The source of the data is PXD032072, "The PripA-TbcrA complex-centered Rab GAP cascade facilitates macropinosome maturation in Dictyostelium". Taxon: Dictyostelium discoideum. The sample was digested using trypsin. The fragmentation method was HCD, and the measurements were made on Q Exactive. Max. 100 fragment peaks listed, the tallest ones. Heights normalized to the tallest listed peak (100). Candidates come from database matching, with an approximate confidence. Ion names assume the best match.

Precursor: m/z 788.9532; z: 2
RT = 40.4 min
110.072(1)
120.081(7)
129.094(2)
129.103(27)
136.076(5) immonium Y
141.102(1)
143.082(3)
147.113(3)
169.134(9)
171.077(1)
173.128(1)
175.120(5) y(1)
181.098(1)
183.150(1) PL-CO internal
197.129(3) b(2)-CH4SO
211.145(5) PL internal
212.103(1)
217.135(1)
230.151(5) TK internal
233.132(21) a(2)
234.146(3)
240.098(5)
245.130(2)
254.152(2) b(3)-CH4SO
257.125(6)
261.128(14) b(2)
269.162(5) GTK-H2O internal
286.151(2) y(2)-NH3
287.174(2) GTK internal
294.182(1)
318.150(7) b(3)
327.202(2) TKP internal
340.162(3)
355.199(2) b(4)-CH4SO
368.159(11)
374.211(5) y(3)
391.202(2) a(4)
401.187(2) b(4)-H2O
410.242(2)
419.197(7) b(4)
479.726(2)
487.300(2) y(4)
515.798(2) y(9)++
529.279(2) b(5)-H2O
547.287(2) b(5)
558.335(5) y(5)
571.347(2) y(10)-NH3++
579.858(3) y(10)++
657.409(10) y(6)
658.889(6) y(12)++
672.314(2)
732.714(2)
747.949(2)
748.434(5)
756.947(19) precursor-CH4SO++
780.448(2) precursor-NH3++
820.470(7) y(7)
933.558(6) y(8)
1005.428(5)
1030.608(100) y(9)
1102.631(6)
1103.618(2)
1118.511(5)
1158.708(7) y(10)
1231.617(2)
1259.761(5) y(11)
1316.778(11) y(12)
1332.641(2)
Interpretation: M[Oxidation]IGTKPLYVALAQR 0.99
Mods: oxidation on M1
Chemical formula: C71H121N19O19S
Mass error: +7.1 ppm
Intensity explained: 69%
Cleavages seen: 11 of 13
From protein: Polyadenylate-binding protein 1-A (pabpc1A, Q54BM2)
Position in protein: 349-362
Measured neutral mass: 1575.892 Da
Order not shown by the fragments: M1-I2, A12-Q13